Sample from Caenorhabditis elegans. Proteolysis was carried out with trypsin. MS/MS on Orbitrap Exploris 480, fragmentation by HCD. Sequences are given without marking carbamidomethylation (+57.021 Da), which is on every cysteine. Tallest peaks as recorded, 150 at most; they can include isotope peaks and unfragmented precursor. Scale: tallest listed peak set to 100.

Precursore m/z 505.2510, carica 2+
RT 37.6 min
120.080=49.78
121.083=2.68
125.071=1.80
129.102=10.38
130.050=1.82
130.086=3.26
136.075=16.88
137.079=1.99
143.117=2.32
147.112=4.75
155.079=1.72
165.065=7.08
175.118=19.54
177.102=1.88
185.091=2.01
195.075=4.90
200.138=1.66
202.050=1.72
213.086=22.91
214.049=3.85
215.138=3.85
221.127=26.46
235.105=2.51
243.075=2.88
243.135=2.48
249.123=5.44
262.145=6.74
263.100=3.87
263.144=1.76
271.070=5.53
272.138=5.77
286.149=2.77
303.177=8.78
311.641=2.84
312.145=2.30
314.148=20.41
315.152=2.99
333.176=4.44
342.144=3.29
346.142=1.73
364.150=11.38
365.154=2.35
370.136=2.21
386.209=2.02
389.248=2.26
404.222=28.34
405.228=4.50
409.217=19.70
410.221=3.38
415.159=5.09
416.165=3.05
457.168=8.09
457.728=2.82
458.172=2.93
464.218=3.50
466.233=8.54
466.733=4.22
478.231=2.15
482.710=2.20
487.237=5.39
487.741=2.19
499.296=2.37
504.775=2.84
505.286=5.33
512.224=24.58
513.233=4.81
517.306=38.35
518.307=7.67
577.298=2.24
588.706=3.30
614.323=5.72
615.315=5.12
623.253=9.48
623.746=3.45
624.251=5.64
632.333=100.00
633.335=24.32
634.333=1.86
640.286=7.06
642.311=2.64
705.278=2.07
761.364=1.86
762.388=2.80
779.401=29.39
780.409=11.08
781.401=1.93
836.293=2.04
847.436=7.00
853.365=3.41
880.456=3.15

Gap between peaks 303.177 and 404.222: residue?
Observed 101.045, residue mass 101.048, matched to threonine (T).

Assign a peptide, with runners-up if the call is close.
1) (ac)-STFDLTQR (almost certain)

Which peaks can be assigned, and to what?
Imm-F: 120.080
Imm-F isotope: 121.083
b1: 130.050
y1: 175.118
b2-H2O: 213.086
internal LT: 215.138
internal TF-CO: 221.127
internal FD-CO: 235.105
internal TF: 249.123
internal FD: 263.100
y2-NH3: 286.149
y2: 303.177
internal TFD: 364.150
internal TFD isotope: 365.154
y3-H2O: 386.209
y3: 404.222
y3 isotope: 405.228
y4-H2O: 499.296
y4: 517.306
y4 isotope: 518.307
y5-H2O: 614.323
y5-NH3: 615.315
y5: 632.333
y5 isotope: 633.335
y5 2nd isotope: 634.333
y6: 779.401
y6 isotope: 780.409
y7: 880.456

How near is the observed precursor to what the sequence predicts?
Using the theoretical m/z of 505.2511, one obtains an error of -0.2 ppm.